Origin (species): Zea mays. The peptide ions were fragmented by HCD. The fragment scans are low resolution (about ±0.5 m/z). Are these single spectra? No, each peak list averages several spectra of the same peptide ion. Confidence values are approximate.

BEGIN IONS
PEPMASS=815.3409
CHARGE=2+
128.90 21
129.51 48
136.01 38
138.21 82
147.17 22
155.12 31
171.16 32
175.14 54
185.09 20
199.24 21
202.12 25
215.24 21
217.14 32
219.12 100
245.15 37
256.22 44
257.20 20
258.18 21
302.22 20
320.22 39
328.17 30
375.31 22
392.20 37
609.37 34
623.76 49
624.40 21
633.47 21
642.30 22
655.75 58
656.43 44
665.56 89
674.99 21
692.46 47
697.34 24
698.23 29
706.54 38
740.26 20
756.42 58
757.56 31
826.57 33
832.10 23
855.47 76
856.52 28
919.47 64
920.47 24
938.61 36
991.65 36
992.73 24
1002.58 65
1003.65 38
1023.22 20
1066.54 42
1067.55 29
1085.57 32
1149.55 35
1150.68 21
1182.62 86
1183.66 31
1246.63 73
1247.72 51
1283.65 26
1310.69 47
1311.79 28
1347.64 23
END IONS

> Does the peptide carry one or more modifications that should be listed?
Yes - oxidation on M2, oxidation on M6 and oxidation on M10.

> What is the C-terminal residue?
Arginine (R).

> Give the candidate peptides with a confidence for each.
* AM(ox)TPFM(ox)YFSM(ox)AER: 99%

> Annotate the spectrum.
| m/z | ion |
|---|---|
| 136.01 | immonium Y |
| 175.14 | y1 |
| 202.12 | b2-17 |
| 219.12 | b2 |
| 302.22 | b3-18 |
| 320.22 | b3 |
| 375.31 | y3 |
| 609.37 | y5 |
| 697.34 | y11-18^2 |
| 706.54 | y11^2 |
| 756.42 | y6 |
| 757.56 | y6 M+1 |
| 919.47 | y7 |
| 920.47 | y7 M+1 |
| 1066.54 | y8 |
| 1067.55 | y8 M+1 |
| 1310.69 | y10 |
| 1311.79 | y10 M+1 |

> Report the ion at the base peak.
The ion at m/z 219.12 is b2, corresponding to the first 2 residues (AM), charge 1+.

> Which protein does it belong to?
FACT complex subunit SSRP1 (SSRP1, Q9LEF5), residues 560 to 572.

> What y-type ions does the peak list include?
y1, y3, y5, y6, y7, y8, y10 and y11.

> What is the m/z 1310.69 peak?
m/z 1310.69 is due to y10, that is, the last 10 residues (PFMYFSMAER), charge 1+.